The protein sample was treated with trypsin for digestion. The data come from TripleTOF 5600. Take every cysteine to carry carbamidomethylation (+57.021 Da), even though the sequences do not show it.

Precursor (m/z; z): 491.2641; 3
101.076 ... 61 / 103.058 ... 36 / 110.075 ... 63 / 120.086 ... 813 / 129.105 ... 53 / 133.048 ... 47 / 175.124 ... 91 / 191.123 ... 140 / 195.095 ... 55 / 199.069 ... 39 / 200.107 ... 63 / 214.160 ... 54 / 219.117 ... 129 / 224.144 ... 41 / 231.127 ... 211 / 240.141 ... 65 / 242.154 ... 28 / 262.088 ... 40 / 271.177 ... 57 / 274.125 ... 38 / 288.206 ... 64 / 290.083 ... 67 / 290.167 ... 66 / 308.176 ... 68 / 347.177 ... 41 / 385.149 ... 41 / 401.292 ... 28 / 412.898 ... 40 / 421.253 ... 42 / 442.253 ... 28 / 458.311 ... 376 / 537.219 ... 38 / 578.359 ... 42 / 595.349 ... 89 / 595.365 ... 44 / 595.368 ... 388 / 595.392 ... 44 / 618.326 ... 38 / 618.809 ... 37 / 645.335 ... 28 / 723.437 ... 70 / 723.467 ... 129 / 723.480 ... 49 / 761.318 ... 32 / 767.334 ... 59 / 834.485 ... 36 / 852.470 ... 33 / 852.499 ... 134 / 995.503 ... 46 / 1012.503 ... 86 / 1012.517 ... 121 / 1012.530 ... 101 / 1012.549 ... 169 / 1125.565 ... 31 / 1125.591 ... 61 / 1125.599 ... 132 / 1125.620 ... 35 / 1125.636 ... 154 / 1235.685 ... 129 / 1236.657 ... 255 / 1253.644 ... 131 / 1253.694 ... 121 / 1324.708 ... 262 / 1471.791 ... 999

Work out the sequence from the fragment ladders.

For the precursor at m/z 491.2641 in charge state 3+, the neutral mass is 1470.770 Da.

Take water plus a proton (19.018) as the start and read the y series from the C-terminus:
y2 288.206: +269.188 = a gap that fits L/I + R (order open)
y3 401.292: +113.086 = L/I
y4 458.311: +57.019 = G
y5 595.368: +137.057 = H
y6 723.467: +128.099 = K
y7 852.499: +129.032 = E
y8 1012.530: +160.031 = C(+57.02)
y9 1125.620: +113.090 = L/I
y10 1253.694: +128.074 = Q
Delta mass, final y ion to intact peptide (MH+): 218.08 = a gap that fits A + M(+15.99), or M + S (order open)

b series, N-terminal residue first, counted from a proton (1.007):
b2 219.117: +218.110 = a gap that fits A + F (order open)
b3 347.177: +128.060 = Q

Together the steps give [gap 218.110]QLCEKHGL[gap 269.188], with each open stretch written as its mass. Read L as L or I.

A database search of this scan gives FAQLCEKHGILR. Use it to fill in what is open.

The gap of 218.110 is FA, calculated 218.106.
The gap of 269.188 is LR, calculated 269.185.
The peptide's calculated mass is 1470.777 Da.

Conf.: 99%
Interpreted peaks: 1471.79 prec, 595.37 y5, 458.31 y4, 1324.71 y11, 1236.66 y10-NH3, 191.12 a2, 852.50 y7, 723.47 y6, 219.12 b2, 1235.69 y10-H2O, 1253.69 y10, 1012.53 y8, 308.18 int. HGI, 288.21 y2, 110.08 imm. H, 271.18 y2-NH3, 995.50 y8-NH3, 347.18 b3, 618.33 y10-H2O++, 834.49 y7-H2O, 1125.62 y9, 442.25 b4-H2O, 401.29 y3